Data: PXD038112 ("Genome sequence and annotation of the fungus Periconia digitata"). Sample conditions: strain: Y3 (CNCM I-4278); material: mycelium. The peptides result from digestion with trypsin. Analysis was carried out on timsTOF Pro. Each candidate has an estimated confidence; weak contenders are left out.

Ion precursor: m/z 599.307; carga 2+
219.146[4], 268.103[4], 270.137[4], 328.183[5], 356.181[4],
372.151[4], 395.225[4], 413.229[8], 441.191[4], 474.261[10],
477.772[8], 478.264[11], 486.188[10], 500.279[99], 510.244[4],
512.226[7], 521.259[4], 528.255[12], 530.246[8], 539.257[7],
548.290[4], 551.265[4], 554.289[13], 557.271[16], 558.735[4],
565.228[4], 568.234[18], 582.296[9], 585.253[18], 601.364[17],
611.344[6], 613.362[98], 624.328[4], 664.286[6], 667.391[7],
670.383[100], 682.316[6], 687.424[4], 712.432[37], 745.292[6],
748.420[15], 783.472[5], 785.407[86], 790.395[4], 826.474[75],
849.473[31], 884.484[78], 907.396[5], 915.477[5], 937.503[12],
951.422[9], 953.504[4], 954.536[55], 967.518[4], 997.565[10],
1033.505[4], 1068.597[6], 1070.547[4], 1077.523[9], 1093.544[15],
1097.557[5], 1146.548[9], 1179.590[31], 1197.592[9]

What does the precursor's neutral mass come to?
In daltons, 1196.599, from (m/z − 1.00728) × 2.

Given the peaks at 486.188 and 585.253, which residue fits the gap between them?
Subtraction gives 99.065, which matches the residue mass of valine (V) (99.068).

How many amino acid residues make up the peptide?
Number of residues: 10.

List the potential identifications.
1. NEQNVLPLDR (0.99)

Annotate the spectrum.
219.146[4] ?, 268.103[4] ?, 270.137[4] ?, 328.183[5] ?, 356.181[4] ?,
372.151[4] b3, 395.225[4] ?, 413.229[8] ?, 441.191[4] ?, 474.261[10] ?,
477.772[8] y8^2, 478.264[11] ?, 486.188[10] b4, 500.279[99] y4, 510.244[4] ?,
512.226[7] ?, 521.259[4] ?, 528.255[12] ?, 530.246[8] ?, 539.257[7] ?,
548.290[4] ?, 551.265[4] ?, 554.289[13] ?, 557.271[16] ?, 558.735[4] ?,
565.228[4] ?, 568.234[18] b5-NH3, 582.296[9] ?, 585.253[18] b5, 601.364[17] ?,
611.344[6] ?, 613.362[98] y5, 624.328[4] ?, 664.286[6] ?, 667.391[7] ?,
670.383[100] ?, 682.316[6] ?, 687.424[4] ?, 712.432[37] y6, 745.292[6] ?,
748.420[15] ?, 783.472[5] ?, 785.407[86] ?, 790.395[4] ?, 826.474[75] y7,
849.473[31] ?, 884.484[78] ?, 907.396[5] ?, 915.477[5] ?, 937.503[12] y8-NH3,
951.422[9] ?, 953.504[4] ?, 954.536[55] y8, 967.518[4] ?, 997.565[10] ?,
1033.505[4] ?, 1068.597[6] ?, 1070.547[4] ?, 1077.523[9] ?, 1093.544[15] ?,
1097.557[5] ?, 1146.548[9] ?, 1179.590[31] ?, 1197.592[9] ?